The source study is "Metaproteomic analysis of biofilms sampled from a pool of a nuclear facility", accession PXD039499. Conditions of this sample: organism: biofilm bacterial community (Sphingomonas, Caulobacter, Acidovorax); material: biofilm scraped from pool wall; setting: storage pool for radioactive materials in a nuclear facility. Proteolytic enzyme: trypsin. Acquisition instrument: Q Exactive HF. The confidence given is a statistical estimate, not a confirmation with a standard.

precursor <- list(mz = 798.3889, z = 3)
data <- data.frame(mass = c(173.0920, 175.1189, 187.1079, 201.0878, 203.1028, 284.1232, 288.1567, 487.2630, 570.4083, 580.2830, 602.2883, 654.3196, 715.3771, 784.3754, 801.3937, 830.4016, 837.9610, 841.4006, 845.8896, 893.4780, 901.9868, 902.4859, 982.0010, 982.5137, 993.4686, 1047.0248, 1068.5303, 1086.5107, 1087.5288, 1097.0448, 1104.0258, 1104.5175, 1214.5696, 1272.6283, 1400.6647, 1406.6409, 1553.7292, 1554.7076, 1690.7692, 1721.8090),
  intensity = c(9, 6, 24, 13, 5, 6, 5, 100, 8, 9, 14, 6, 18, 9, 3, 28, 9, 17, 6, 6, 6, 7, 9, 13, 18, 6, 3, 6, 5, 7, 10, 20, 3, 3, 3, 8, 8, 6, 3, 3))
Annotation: 487.2630 y4 | 830.4016 y7 | 187.1079 b2 | 1104.5175 y9-NH3 | 993.4686 y8 | 715.3771 y6 | 602.2883 y5 | 1104.0258 y19²⁺ | 1406.6409 y12 | 1553.7292 y13 | 175.1189 y1 | 845.8896 y14²⁺ | 288.1567 b3 | 1690.7692 y14 | 1400.6647 b13 | 1272.6283 b12
Candidates: {"SVTSNTIHFGLDQYDIDPQSR": "90%"}
Mods: none
Precursor mass error: +6.4 ppm
Explained intensity: 61%